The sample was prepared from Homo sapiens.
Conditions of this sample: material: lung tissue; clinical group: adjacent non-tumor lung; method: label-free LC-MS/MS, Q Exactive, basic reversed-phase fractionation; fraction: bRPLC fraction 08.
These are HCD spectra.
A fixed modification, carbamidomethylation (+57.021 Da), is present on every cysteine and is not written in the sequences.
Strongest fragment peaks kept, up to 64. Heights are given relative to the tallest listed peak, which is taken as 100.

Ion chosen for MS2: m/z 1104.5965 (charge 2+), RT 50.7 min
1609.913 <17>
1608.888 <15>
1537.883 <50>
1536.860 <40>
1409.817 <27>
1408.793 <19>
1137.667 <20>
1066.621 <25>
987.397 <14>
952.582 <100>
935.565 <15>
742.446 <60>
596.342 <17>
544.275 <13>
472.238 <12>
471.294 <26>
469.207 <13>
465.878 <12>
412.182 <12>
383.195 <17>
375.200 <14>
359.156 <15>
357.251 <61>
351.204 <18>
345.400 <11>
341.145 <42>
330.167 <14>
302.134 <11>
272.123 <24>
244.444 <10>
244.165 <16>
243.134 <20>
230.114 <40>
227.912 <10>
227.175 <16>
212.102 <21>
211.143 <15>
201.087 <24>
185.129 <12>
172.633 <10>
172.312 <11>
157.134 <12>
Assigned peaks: 357.251 y3 +PLK; 471.294 y4 +N; 742.446 y7 +GTL; 952.582 y9 +PL; 1066.621 y10 +N; 1137.667 y11 +A; 1408.793 y14 +GTL; 1536.860 y16 +GA; 243.134 b2 +LE; 330.167 b3 +S; 472.238 b5 +AA; 935.565 y9-NH3; 383.195 b4-H2O; 157.134 internal-LA-CO; 185.129 internal-LA; 201.087 internal-AE; 211.143 internal-PL; 212.102 internal-NP; 230.114 internal-SAA; 272.123 internal-AAE; 359.156 internal-ESAA; 596.342 internal-PLGTLN
Proposed peptide: LESAAEAGAGTLANPLGTLNPLK
P(correct): 99%
Modified residues: none; Elemental formula: C96H162N26O33; Explained intensity: 64%; Cleavages seen: 11 of 22; Species: Homo sapiens; Observed mass: 2207.178 Da